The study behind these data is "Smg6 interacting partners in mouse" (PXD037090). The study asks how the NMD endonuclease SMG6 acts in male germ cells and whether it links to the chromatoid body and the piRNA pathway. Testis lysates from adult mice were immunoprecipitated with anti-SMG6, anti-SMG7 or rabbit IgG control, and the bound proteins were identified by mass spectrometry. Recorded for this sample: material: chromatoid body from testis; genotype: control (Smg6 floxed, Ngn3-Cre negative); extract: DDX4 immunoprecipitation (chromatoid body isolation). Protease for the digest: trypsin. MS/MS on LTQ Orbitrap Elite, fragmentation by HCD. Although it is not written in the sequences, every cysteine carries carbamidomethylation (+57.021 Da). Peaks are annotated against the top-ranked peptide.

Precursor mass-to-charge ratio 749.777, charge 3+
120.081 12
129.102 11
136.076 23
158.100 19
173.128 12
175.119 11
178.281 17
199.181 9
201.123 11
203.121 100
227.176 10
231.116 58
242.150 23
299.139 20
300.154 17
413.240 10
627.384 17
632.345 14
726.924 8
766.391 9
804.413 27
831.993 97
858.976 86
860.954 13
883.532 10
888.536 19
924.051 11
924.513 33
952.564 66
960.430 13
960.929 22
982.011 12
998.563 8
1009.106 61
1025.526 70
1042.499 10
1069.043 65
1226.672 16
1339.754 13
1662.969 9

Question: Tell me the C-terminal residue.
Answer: R (arginine).

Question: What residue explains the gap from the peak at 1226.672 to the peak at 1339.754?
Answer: The two peaks differ by 113.082; this matches leucine or isoleucine (L/I), residue mass 113.084.

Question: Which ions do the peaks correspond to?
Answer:
* 175.119 = y1 +R
* 627.384 = y5
* 883.532 = y7 +KQ
* 998.563 = y8 +D
* 1226.672 = y10 +DL
* 1339.754 = y11 +L
* 726.924 = y12^2 +L
* 1662.969 = y14 +PL
* 831.993 = y14^2
* 888.536 = y15^2 +L
* 924.051 = y16^2 +A
* 952.564 = y17^2 +G
* 1009.106 = y18^2 +I
* 231.116 = b2 +MV
* 203.121 = a2
* 199.181 = LL-28 internal
* 227.176 = LL internal
* 242.150 = IGA internal

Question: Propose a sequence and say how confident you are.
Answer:
* MVIGALPLLLDLDKQPILER: very strong

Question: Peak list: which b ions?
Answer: b2.

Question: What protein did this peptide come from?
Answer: Leucine-rich repeat-containing protein 46 (Lrrc46, Q9DAP0), residues 157 to 176.